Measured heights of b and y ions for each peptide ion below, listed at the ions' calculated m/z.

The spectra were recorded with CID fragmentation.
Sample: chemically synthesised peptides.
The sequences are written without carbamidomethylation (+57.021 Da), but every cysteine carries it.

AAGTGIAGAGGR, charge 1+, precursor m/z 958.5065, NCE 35
289.162 45 y3+
301.151 20 b4+
358.172 64 b5+
360.199 129 y4+
417.220 373 y5+
471.256 627 b6+
488.258 358 y6+
542.293 124 b7+
599.315 90 b8+
601.342 209 y7+
658.363 580 y8+
670.352 139 b9+
727.373 46 b10+
759.411 318 y9+
784.395 119 b11+
816.432 999 y10+
887.469 240 y11+

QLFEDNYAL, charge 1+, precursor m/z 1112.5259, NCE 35
366.202 2 y3+
389.218 45 b3+
480.245 11 y4+
518.261 81 b4+
595.272 25 y5+
633.288 200 b5+
724.315 82 y6+
747.331 161 b6+
871.383 256 y7+
910.394 633 b7+
981.431 999 b8+
984.467 17 y8+

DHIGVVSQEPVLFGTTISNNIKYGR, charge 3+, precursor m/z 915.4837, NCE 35
262.153 3 y4++
311.171 3 b6++
354.687 6 b7++
366.177 131 b3+
395.204 42 y3+
423.199 55 b4+
432.738 4 y7++
476.254 25 y8++
483.238 8 b9++
522.267 149 b5+
523.299 93 y4+
532.796 20 y9++
581.299 11 b11++
583.320 21 y10++
621.336 133 b6+
633.844 22 y11++
636.383 17 y5+
662.354 37 y12++
708.367 36 b7+
711.375 31 b13++
735.889 53 y13++
750.426 27 y6+
790.409 19 b15++
792.431 65 y14++
836.426 52 b8+
840.933 32 b16++
864.469 54 y7+
890.491 290 y16++
897.475 303 b17++
951.501 246 y8+
955.013 130 y17++
965.469 84 b9+
1019.042 149 y18++
1055.034 29 b20++
1062.521 632 b10+
1062.558 632 y19++
1064.585 44 y9+
1111.576 16 b21++
1112.092 896 y20++
1161.590 203 b11+
1161.626 203 y21++
1165.632 45 y10+
1175.624 25 b22++
1190.137 999 y22++
1246.679 525 y23++
1257.155 24 b23++
1266.680 26 y11+
1274.674 37 b12+
1285.666 27 b24++
1323.702 83 y12+
1421.742 22 b13+
1470.770 42 y13+
1478.764 10 b14+
1579.812 5 b15+
1583.854 17 y14+
1680.859 7 b16+
1682.922 6 y15+
1779.975 15 y16+
1793.943 5 b17+
1909.018 2 y17+
1995.018 1 b19+

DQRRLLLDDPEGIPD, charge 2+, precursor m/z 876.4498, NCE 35
344.182 12 y3+
400.194 10 b3+
448.277 34 b7++
505.791 185 b8++
530.246 4 y5+
556.295 10 b4+
563.304 340 b9++
611.831 8 b10++
627.298 614 y6+
669.379 6 b5+
676.352 187 b11++
676.856 187 y12++
704.863 70 b12++
742.325 117 y7+
754.907 26 y13++
761.405 370 b13++
782.463 20 b6+
809.931 158 b14++
818.936 628 y14++
857.352 38 y8+
895.547 68 b7+
1010.574 535 b8+
1083.520 25 y10+
1125.601 999 b9+
1196.604 8 y11+
1222.654 5 b10+
1352.706 7 y12+
1408.718 6 b12+
1508.807 2 y13+
1521.802 6 b13+

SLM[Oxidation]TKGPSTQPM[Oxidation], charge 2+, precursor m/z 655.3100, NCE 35
201.123 4 b2+
263.106 764 y2+
317.665 1 b6++
348.159 34 b3+
391.165 99 y3+
431.210 29 y8++
449.206 82 b4+
460.231 1 b9++
481.734 2 y9++
492.212 34 y4+
524.261 4 b10++
555.252 267 y10++
572.787 28 b11++
577.301 127 b5+
579.244 12 y5+
611.794 10 y11++
634.323 88 b6+
676.297 102 y6+
731.376 19 b7+
733.319 403 y7+
818.408 74 b8+
861.413 64 y8+
919.455 218 b9+
962.461 128 y9+
1047.514 999 b10+
1109.497 21 y10+
1144.567 2 b11+

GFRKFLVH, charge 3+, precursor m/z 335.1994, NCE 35
128.076 1 y2++
156.077 999 y1+
181.103 1 b3++
184.618 1 y3++
205.097 72 b2+
255.145 400 y2+
318.684 817 b5++
322.200 32 y5++
361.198 540 b3+
368.229 756 y3+
375.227 188 b6++
400.250 511 y6++
424.761 761 b7++
473.785 94 y7++
489.293 602 b4+
515.298 265 y4+
636.362 58 b5+
643.393 9 y5+
749.446 18 b6+
799.494 1 y6+

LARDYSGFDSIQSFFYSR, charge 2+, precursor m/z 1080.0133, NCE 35
341.230 17 b3+
425.214 14 y3+
456.257 88 b4+
513.238 1 b9++
572.283 40 y4+
613.296 3 b11++
619.320 17 b5+
625.296 6 y10++
706.352 11 b6+
719.351 29 y5+
720.841 19 b13++
727.341 5 y12++
763.373 27 b7+
770.857 10 y13++
794.376 6 b14++
806.383 82 y6+
852.389 13 y14++
910.442 41 b8+
934.442 74 y7+
949.441 16 b16++
987.953 35 y16++
992.957 15 b17++
1023.471 30 y17++
1025.469 949 b9+
1047.526 109 y8+
1112.501 28 b10+
1134.558 999 y9+
1225.585 35 b11+
1249.585 64 y10+
1353.643 71 b12+
1396.653 27 y11+
1440.675 20 b13+
1453.675 68 y12+
1540.707 64 y13+
1587.744 34 b14+
1703.770 118 y14+
1734.812 34 b15+
1818.797 51 y15+
1897.875 10 b16+
1984.908 23 b17+

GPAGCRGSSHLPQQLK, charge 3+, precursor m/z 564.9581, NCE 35
226.119 44 b3+
260.197 24 y2+
283.140 12 b4+
300.140 5 b6++
307.187 60 y5++
363.729 28 y6++
372.166 14 b8++
388.255 15 y3+
432.259 60 y7++
475.775 162 y8++
484.212 606 b10++
516.314 38 y4+
540.754 952 b11++
589.280 29 b12++
599.272 15 b6+
613.367 999 y5+
625.852 18 y11++
653.309 89 b13++
656.293 10 b7+
705.867 42 y12++
717.339 177 b14++
726.451 219 y6+
734.378 254 y13++
743.325 28 b8+
769.896 382 y14++
773.881 330 b15++
818.423 8 y15++
830.357 35 b9+
863.510 21 y7+
950.542 8 y8+
967.416 38 b10+
1037.574 1 y9+
1080.500 33 b11+
1094.595 1 y10+
1305.612 2 b13+

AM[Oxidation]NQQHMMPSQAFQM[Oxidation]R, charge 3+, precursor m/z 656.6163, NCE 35
219.080 20 b2+
299.144 29 y4++
322.154 23 y2+
333.123 14 b3+
363.653 22 b6++
429.173 63 b7++
442.208 24 y7++
450.213 112 y3+
461.181 30 b4+
490.735 999 y8++
494.694 265 b8++
543.220 114 b9++
556.255 297 y9++
586.736 97 b10++
589.240 35 b5+
597.281 331 y4+
650.765 12 b11++
668.318 266 y5+
686.284 245 b12++
690.305 81 y11++
726.299 134 b6+
754.334 83 y12++
759.818 99 b13++
796.377 124 y6+
818.363 66 y13++
823.847 30 b14++
857.339 80 b7+
875.385 472 y14++
883.409 115 y7+
897.365 88 b15++
980.462 441 y8+
988.380 545 b8+
1085.432 10 b9+
1111.502 21 y9+
1172.465 10 b10+
1242.543 5 y10+
1300.523 6 b11+
1371.560 3 b12+
1379.602 5 y11+
1518.629 1 b13+
1646.687 2 b14+

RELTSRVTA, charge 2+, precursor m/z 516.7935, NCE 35
191.103 156 y2+
267.156 3 y5++
286.151 130 b2+
290.171 21 y3+
294.161 6 b5++
317.680 2 y6++
372.212 999 b6++
374.222 5 y7++
399.235 216 b3+
421.746 183 b7++
446.272 94 y4+
472.270 405 b8++
500.283 171 b4+
533.304 65 y5+
587.315 147 b5+
634.352 153 y6+
743.416 22 b6+
747.436 480 y7+
842.484 6 b7+
876.479 453 y8+
943.532 5 b8+